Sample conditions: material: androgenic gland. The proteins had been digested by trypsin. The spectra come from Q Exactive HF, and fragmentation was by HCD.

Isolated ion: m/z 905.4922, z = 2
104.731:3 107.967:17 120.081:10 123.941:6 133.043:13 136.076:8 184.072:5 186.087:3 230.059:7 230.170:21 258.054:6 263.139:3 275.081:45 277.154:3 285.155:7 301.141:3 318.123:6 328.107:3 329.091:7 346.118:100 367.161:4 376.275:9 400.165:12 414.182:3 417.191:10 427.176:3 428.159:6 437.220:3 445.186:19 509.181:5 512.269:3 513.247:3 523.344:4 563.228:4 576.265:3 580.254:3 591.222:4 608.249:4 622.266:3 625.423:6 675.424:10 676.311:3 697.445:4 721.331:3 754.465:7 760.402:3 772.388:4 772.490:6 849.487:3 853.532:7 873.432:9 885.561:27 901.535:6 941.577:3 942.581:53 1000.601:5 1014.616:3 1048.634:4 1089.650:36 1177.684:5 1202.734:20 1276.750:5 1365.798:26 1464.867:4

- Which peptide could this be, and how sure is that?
  C[Carbamidomethyl]NAVYLFGPLK[TMT6plex]EVA (confident, 99%)

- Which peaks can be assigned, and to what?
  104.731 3 ?
107.967 17 ?
120.081 10 imm F
123.941 6 ?
133.043 13 a_1+
136.076 8 imm Y
184.072 5 ?
186.087 3 internal NA
230.059 7 ?
230.170 21 cleaved tag
258.054 6 b_2-NH3+
263.139 3 internal VY
275.081 45 b_2+
277.154 3 internal YL
285.155 7 internal NAV
301.141 3 ?
318.123 6 a_3+
328.107 3 b_3-H2O+
329.091 7 b_3-NH3+
346.118 100 b_3+
367.161 4 ?
376.275 9 ?
400.165 12 ?
414.182 3 ?
417.191 10 a_4+
427.176 3 b_4-H2O+
428.159 6 b_4-NH3+
437.220 3 ?
445.186 19 b_4+
509.181 5 ?
512.269 3 ?
513.247 3 ?
523.344 4 ?
563.228 4 ?
576.265 3 ?
580.254 3 a_5+
591.222 4 b_5-NH3+
608.249 4 b_5+
622.266 3 ?
625.423 6 internal GPLK[TMT6plex]
675.424 10 y_4+
676.311 3 ?
697.445 4 internal PLK[TMT6plex]E
721.331 3 b_6+
754.465 7 ?
760.402 3 ?
772.388 4 ?
772.490 6 ?
849.487 3 ?
853.532 7 ?
873.432 9 ?
885.561 27 y_6+
901.535 6 ?
941.577 3 ?
942.581 53 y_7+
1000.601 5 ?
1014.616 3 ?
1048.634 4 ?
1089.650 36 y_8+
1177.684 5 ?
1202.734 20 y_9+
1276.750 5 ?
1365.798 26 y_10+
1464.867 4 y_11+